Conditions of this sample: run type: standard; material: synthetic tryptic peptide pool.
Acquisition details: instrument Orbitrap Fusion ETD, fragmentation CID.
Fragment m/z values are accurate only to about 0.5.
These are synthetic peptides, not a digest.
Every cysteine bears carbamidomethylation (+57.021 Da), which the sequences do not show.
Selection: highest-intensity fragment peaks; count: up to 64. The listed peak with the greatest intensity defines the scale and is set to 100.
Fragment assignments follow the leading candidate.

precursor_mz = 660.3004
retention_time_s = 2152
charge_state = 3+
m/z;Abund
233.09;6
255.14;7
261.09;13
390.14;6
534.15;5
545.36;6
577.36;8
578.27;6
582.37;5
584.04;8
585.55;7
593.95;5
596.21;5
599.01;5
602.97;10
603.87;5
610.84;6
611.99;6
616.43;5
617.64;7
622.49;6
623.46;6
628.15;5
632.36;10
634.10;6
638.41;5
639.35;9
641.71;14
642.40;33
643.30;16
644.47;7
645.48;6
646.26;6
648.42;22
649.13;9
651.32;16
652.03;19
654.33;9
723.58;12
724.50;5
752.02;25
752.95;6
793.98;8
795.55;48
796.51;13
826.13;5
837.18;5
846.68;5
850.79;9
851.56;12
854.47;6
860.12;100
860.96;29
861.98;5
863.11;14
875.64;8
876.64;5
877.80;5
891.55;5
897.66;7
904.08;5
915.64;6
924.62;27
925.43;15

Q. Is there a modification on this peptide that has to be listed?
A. No modification to report.

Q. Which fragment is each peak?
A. 233.09 a2 | 255.14 y2 | 261.09 b2 | 390.14 b3 | 534.15 b5 | 641.71 y11²⁺ | 654.33 prec-H2O³⁺ | 723.58 y12²⁺ | 752.02 y13²⁺ | 795.55 y14²⁺ | 854.47 y7 | 860.12 y15²⁺ | 863.11 b15²⁺ | 924.62 y16²⁺

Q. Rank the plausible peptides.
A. {"MEESGYESVLCVKPDVH": "near certain"}

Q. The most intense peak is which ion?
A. m/z 860.12 is due to y15²⁺, that is, the last 15 residues (ESGYESVLCVKPDVH), charge 2+.